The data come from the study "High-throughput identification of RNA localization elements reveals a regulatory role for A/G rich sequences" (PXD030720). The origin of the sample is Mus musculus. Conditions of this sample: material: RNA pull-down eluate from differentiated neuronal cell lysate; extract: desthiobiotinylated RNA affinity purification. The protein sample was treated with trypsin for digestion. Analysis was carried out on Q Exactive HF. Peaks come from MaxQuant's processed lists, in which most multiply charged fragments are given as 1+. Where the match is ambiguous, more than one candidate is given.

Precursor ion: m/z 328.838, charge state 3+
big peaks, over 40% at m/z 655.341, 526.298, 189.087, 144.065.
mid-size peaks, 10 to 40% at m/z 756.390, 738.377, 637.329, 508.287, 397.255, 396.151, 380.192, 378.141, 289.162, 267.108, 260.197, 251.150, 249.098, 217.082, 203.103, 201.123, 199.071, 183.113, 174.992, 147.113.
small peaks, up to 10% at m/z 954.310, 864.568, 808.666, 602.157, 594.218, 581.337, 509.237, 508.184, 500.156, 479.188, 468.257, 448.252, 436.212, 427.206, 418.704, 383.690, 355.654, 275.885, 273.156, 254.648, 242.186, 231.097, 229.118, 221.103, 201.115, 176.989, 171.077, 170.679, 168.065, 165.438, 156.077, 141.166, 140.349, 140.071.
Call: LDTEEHLK, firm
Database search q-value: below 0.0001; Species: Mus musculus
Explained peaks:
| m/z | ion |
|---|---|
| 147.113 | y1+ |
| 189.087 | int(DT-CO) |
| 199.071 | int(DT-H2O) |
| 201.123 | a2+ |
| 203.103 | int(TE-CO) |
| 217.082 | int(DT) |
| 229.118 | b2+ |
| 231.097 | int(TE) |
| 242.186 | y2-H2O+ |
| 249.098 | int(EH-H2O) |
| 251.150 | int(HL) |
| 254.648 | y4-H2O++ |
| 260.197 | y2+ |
| 267.108 | int(EH) |
| 378.141 | int(EEH-H2O) |
| 380.192 | int(EHL) |
| 396.151 | int(EEH) |
| 397.255 | y3+ |
| 427.206 | y7-H2O++ |
| 436.212 | y7++ |
| 508.287 | y4-H2O+ |
| 509.237 | int(EEHL) |
| 526.298 | y4+ |
| 637.329 | y5-H2O+ |
| 655.341 | y5+ |
| 738.377 | y6-H2O+ |
| 756.390 | y6+ |